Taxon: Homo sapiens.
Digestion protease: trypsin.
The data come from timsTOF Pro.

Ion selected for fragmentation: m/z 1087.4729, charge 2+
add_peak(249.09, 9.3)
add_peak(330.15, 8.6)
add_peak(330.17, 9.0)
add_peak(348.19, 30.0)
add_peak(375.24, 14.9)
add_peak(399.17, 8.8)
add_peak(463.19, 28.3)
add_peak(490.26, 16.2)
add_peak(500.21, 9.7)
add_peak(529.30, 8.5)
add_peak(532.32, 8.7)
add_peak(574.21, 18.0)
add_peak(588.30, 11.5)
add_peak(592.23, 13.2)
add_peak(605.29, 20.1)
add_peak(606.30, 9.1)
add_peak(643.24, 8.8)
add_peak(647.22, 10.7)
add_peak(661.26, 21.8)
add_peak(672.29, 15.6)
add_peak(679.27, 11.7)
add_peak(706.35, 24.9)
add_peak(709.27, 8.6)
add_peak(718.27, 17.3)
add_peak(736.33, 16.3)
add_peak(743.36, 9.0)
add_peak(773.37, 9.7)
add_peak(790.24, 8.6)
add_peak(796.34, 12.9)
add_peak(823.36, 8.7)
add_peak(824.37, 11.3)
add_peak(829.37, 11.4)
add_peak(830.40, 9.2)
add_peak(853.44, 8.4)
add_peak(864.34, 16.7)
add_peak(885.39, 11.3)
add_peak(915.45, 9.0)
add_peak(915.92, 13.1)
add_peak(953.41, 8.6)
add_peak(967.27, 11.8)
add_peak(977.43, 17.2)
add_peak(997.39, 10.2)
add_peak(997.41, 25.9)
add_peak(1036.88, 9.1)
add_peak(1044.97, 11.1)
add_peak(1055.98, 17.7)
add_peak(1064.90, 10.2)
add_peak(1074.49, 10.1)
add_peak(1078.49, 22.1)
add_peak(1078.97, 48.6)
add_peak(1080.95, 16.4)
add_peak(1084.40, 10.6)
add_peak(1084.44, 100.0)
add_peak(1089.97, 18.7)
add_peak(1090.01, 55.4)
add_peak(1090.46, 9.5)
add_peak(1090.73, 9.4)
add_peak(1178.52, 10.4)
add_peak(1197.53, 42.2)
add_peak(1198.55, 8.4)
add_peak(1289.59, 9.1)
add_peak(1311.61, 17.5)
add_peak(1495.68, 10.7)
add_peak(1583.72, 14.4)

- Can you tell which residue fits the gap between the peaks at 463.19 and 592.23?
  With a residue mass of 129.04, glutamate (E) matches the gap of 129.04.

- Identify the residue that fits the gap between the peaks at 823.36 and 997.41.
  The match is cysteine (C) with propionamide: gap 174.05, residue mass 174.05.

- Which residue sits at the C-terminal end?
  That is arginine (R).

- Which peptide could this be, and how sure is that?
  * M[Oxidation]TVDESGQLISC[Propionamide]SMDDTVR	0.99

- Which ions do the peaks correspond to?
  - 249.09: b2
- 330.15: b3-H2O
- 375.24: y3
- 463.19: b4
- 490.26: y4
- 574.21: b5-H2O
- 592.23: b5
- 605.29: y5
- 661.26: b6-H2O
- 679.27: b6
- 718.27: b7-H2O
- 736.33: y6
- 823.36: y7
- 864.34: b8
- 977.43: b9
- 997.41: y8
- 1078.49: precursor-H2O^2
- 1078.97: precursor-NH3^2
- 1084.44: y9
- 1197.53: y10
- 1495.68: y13

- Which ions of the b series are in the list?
  b2, b4, b5, b6, b8 and b9.

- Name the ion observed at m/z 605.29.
  The peak at m/z 605.29 is the ion y5, which here means the last 5 residues (DDTVR), charge 1+.

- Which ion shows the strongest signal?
  The signal at m/z 1084.44 corresponds to y9, namely the last 9 residues (SCSMDDTVR), charge 1+.

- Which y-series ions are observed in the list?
  y3, y4, y5, y6, y7, y8, y9, y10 and y13.